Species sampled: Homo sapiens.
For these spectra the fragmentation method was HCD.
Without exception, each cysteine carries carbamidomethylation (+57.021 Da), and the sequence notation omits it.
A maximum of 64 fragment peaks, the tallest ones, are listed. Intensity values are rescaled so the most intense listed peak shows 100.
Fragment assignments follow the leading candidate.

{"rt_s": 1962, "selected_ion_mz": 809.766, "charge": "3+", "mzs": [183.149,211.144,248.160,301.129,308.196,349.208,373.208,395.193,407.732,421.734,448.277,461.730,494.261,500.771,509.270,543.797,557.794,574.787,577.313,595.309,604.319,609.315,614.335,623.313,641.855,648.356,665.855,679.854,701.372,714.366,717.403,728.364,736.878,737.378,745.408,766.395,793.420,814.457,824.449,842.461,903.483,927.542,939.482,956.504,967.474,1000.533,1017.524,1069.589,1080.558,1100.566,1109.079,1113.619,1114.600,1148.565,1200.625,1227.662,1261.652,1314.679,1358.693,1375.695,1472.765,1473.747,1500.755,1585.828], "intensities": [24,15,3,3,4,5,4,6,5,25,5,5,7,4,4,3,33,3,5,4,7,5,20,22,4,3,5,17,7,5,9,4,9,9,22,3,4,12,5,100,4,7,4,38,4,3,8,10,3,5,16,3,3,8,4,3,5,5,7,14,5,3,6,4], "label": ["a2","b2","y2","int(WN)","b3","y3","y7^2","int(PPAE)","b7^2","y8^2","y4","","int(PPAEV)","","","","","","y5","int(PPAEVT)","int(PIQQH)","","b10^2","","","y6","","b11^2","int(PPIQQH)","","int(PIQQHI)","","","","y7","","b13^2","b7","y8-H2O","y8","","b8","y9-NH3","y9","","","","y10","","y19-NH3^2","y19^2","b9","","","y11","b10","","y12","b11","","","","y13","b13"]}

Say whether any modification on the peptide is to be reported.
The answer is no.

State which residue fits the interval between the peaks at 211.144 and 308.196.
Observed 97.052, residue mass 97.053, matched to proline (P).

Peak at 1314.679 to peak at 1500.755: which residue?
With a residue mass of 186.079, tryptophan (W) matches the gap of 186.076.

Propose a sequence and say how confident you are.
LPPIQQHIWNMLNPPAEVTTK (99%)